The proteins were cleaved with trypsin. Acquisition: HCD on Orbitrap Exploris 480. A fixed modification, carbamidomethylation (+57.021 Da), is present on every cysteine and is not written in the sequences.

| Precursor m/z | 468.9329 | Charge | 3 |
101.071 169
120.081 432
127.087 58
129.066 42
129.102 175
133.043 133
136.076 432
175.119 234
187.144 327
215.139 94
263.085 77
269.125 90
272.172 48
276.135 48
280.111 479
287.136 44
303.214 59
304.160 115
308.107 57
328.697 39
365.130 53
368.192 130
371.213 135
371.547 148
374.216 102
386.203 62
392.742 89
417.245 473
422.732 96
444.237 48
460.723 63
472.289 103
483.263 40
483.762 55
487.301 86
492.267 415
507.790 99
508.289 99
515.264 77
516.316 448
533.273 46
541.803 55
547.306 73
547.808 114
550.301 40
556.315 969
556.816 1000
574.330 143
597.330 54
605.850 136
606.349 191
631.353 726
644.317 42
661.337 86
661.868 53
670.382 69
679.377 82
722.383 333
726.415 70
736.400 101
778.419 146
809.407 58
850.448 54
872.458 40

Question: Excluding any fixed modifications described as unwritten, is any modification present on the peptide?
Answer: None.

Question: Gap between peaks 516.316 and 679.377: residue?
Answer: Here the gap is 163.061, a match for tyrosine (Y) with its residue mass of 163.063.

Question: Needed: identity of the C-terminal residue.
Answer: Arginine, written R.

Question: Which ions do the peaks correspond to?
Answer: {"y_1 +R": 175.119, "y_2 +E": 304.160, "y_3 +L": 417.245, "y_4 +V": 516.316, "y_5 +Y": 679.377, "y_6 +G": 736.400, "y_7 +N": 850.448, "b_7": 726.415, "y_2-NH3": 287.136, "b_8-NH3": 872.458, "immonium Y": 136.076}

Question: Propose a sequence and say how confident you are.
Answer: LKDVVNGYVLER
Match confidence: firm, 99%

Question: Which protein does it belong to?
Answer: Elongation factor P (efp, A0A139KUF7, Bacteroides intestinalis), residues 41 to 52.

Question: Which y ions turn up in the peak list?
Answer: y1, y2, y3, y4, y5, y6 and y7.

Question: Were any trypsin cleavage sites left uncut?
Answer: 1 found, after K2.

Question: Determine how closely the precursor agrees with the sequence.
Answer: With a calculated m/z of 468.9330, the error comes to -0.3 ppm.